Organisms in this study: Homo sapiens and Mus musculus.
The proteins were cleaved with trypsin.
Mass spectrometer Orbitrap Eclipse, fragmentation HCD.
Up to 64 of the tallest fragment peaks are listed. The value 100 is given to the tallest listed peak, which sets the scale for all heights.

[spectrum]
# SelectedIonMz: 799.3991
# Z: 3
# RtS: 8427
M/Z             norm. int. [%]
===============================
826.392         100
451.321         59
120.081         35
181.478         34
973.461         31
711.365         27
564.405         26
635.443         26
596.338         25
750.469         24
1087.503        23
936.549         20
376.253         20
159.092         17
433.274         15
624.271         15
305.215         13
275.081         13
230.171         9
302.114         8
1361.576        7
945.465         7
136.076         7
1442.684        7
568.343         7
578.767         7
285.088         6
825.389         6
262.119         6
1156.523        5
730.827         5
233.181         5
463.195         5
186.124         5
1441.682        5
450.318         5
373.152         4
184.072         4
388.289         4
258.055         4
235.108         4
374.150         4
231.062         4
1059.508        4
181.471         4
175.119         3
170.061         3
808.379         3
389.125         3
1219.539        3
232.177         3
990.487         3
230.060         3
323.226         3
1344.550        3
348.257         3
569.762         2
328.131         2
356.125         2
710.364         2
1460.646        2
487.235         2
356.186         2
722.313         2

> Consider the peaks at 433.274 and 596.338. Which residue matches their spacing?
They sit 163.064 apart, and that matches tyrosine (Y) (residue mass 163.063).

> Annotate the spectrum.
y1 451.321
y2 564.405
y3 635.443
y4 750.469
y5 936.549
b1 376.253
b2 433.274
b3 596.338
b4 711.365
b5 826.392
b6 973.461
b7 1087.503
b9 1361.576
b10 1460.646
b5-18 808.379
b9-17 1344.550
a1 348.257
a3 568.343
a6 945.465
a7 1059.508
internal DD 231.062
internal FN 262.119
internal NC[Carbamidomethyl] 275.081
internal WD 302.114
internal WDA 373.152
internal C[Carbamidomethyl]NV 374.150
internal NC[Carbamidomethyl]N 389.125
immonium F 120.081
immonium Y 136.076
immonium W 159.092
cleaved tag 305.215

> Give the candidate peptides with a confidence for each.
1. [TMTpro]-AGYDDFNC[Carbamidomethyl]NVWDALK[TMTpro]	0.99

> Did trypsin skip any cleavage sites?
None present.

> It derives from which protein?
Guanine nucleotide-binding protein G(I)/G(S)/G(T) subunit beta-1 (GNB1, P62873, Homo sapiens), residues 287 to 301 (not unique: other genes encoding it, 1).

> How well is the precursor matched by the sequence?
From the calculated m/z, 799.3994, an error of -0.4 ppm follows.

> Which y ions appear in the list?
y1, y2, y3, y4 and y5.